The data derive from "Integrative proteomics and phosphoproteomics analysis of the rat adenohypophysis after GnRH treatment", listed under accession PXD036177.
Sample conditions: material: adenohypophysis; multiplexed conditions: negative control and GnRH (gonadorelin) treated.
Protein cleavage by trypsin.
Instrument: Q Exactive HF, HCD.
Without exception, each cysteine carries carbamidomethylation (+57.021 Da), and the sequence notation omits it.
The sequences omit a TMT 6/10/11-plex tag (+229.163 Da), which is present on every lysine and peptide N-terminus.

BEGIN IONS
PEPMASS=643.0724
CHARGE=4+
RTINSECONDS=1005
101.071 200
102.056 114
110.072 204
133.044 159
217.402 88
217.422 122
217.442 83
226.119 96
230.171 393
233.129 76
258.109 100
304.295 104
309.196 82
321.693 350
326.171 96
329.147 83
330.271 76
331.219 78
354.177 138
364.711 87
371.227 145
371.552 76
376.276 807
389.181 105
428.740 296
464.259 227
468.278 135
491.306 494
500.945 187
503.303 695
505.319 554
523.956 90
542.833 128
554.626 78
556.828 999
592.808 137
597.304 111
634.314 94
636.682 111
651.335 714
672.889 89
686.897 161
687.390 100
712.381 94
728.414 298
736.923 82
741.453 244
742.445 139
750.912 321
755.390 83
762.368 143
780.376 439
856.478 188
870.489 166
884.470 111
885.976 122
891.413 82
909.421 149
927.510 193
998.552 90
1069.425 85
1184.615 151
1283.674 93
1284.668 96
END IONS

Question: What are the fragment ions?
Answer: 376.276 -> y1 +K; 491.306 -> y2 +D; 651.335 -> y3 +C; 326.171 -> y3++; 780.376 -> y4 +E; 909.421 -> y5 +E; 331.219 -> b1 +T; 468.278 -> b2 +H; 755.390 -> b5 +TGE; 556.828 -> b6++ +K; 371.552 -> b6+++; 750.912 -> b9++ +PYQ; 500.945 -> b9+++; 597.304 -> b11+++ +CE; 634.314 -> y3-NH3; 762.368 -> y4-H2O; 891.413 -> y5-H2O; 389.181 -> internal-PYQ; 101.071 -> Imm-Q; 102.056 -> Imm-E; 110.072 -> Imm-H; 133.044 -> Imm-C(cam); 230.171 -> cleaved tag

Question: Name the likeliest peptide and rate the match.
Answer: THTGEKPYQCEECDK (prob. 0.99)
Looks chimeric with: TATPQQAQEVHEK, 3+, precursor 642.36. Ions: 503.303 -> b3; 505.319 -> y2; 728.414 -> b5; 856.478 -> b6; 870.489 -> y5; 927.510 -> b7; 998.552 -> y6; 1184.615 -> b9; 1283.674 -> b10